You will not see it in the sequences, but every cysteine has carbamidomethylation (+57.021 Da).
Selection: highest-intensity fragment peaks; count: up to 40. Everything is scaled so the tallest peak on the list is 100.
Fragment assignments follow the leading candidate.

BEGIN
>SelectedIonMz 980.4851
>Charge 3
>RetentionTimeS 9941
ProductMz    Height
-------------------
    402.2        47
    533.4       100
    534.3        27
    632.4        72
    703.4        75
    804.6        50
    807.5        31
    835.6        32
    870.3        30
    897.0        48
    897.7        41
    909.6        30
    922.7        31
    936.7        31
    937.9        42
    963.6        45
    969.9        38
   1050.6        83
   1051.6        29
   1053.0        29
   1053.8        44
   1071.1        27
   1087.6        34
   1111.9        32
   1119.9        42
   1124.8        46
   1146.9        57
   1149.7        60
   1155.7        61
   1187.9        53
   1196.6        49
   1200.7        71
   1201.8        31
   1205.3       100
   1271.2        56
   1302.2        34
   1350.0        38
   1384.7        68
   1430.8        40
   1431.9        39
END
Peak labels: -
Best match: none found

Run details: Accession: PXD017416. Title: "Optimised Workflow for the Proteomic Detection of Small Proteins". Organism: Bacillus subtilis subsp. subtilis str. 168. Conditions of this sample: strain: 168 trp+; material: cells; extract: trypsin digest; method: LTQ Orbitrap Elite, CID. The protein sample was treated with trypsin for digestion. Ion dissociation was performed by CID. Fragments were measured at unit resolution, so match them within 0.5 m/z.